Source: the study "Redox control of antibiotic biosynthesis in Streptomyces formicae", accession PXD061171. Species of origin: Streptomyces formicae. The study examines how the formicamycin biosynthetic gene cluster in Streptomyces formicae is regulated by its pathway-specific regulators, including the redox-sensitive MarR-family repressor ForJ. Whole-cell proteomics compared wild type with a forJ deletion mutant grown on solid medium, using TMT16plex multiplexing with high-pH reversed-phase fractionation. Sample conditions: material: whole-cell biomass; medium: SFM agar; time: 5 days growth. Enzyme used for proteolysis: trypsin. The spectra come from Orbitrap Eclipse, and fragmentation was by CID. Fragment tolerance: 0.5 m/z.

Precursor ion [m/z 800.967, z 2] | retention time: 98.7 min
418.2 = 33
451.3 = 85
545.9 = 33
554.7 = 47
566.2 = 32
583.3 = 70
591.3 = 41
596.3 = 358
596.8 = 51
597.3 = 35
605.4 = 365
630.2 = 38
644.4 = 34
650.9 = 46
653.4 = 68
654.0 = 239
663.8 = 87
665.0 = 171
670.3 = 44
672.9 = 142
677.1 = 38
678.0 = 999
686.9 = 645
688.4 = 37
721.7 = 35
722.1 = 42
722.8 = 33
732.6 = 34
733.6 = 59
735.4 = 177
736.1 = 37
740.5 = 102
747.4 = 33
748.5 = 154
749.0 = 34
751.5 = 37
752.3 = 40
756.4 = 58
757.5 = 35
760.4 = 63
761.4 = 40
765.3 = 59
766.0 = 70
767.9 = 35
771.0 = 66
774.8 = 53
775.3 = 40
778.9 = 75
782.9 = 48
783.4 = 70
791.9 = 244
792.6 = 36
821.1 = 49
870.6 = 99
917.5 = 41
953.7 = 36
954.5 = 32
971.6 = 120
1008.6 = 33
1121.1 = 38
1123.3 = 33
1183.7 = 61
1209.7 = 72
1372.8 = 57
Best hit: [TMTpro]-LPELLTHTYPL
How sure: 99%
Elemental formula: C70[13C]7H122N14[15N]2O20
Calculated monoisotopic mass: 1599.9197 Da
Matched intensity: 55%
Bond coverage: 7 of 10
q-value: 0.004
Protein match: Putative Zinc-containing dehydrogenase (KY5_6962, A0A291QJI8)
Location: 332-342
Organism: Streptomyces formicae
Observed mass: 1599.919 Da
Termini: one end was not made by the enzyme
Marked peaks: 630.2 (y5), 1183.7 (y10), 418.2 (b1), 644.4 (b3), 870.6 (b5), 971.6 (b6), 1209.7 (b8), 605.4 (b8^2), 1372.8 (b9), 686.9 (b9^2), 735.4 (b10^2), 740.5 (b4-17), 953.7 (b6-18), 596.3 (b8-18^2), 678.0 (b9-18^2), 791.9 (prec-18^2)